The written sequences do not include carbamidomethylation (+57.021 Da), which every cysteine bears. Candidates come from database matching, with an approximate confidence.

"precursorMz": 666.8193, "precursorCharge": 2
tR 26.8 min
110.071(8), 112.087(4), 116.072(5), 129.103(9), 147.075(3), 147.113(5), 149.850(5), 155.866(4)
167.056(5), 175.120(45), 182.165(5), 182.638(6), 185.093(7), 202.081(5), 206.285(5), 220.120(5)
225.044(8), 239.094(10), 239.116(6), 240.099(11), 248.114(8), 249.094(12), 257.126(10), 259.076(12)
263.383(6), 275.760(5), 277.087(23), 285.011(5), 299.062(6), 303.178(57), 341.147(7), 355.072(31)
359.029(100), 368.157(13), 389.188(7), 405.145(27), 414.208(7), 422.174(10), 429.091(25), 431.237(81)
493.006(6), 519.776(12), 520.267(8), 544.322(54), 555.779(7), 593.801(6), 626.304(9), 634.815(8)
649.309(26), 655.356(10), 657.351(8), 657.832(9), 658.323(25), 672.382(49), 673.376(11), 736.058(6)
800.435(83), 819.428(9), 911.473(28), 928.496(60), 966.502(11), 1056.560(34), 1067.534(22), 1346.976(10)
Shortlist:
1. M(ox)EQQQQLQQR, 99%
Mods: oxidation on M1 | Elemental formula: C52H89N19O20S | Calculated monoisotopic mass: 1331.6252 Da | Precursor error: -0.9 ppm | Bonds covered: 8 of 9 | Source protein: Mitochondrial import receptor subunit TOM22 homolog (TOMM22, Q9NS69) | Residues: 108-117
Peaks accounted for:
mz,ion
175.120,y1
303.178,y2
431.237,y3
544.322,y4
672.382,y5
800.435,y6
928.496,y7
1056.560,y8
277.087,b2
405.145,b3
414.208,y3-NH3
655.356,y5-NH3
911.473,y7-NH3
520.267,y8-NH3^2
259.076,b2-H2O
341.147,b3-CH4SO
249.094,a2
257.126,int QQ
112.087,immonium R-NH3

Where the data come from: Biological source: Homo sapiens. Which fragmentation method? HCD.